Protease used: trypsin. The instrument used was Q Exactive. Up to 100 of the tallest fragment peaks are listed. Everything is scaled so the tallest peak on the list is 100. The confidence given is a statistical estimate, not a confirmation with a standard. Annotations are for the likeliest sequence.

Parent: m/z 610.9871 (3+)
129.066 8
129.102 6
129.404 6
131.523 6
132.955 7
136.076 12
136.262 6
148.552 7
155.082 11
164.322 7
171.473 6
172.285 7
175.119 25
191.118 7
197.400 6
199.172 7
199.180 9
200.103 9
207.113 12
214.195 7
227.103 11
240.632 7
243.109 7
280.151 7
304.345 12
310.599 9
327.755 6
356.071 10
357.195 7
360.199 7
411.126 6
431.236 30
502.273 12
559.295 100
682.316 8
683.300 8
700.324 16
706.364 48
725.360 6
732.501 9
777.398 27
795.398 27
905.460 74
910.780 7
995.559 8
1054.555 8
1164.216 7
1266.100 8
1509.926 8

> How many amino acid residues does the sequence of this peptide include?
Its length is 18 residues.

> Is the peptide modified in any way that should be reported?
No reportable modification.

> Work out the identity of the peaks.
y6 559.295; y10 905.460; y7 706.364; y4 431.236; y8 777.398; b7-18 795.398; y1 175.119; b6 700.324; y5 502.273; internal GAA 200.103; b6-17 683.300; b10 1054.555; internal GA 129.066; b6-18 682.316; internal NQ 243.109; y3 360.199; y6^2 280.151

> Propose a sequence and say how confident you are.
ENTINQLIGAAFGAAGQR (99%)

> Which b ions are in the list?
b6 and b10.

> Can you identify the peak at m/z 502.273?
m/z 502.273 is assigned as y5, that is, the last 5 residues (AAGQR), charge 1+.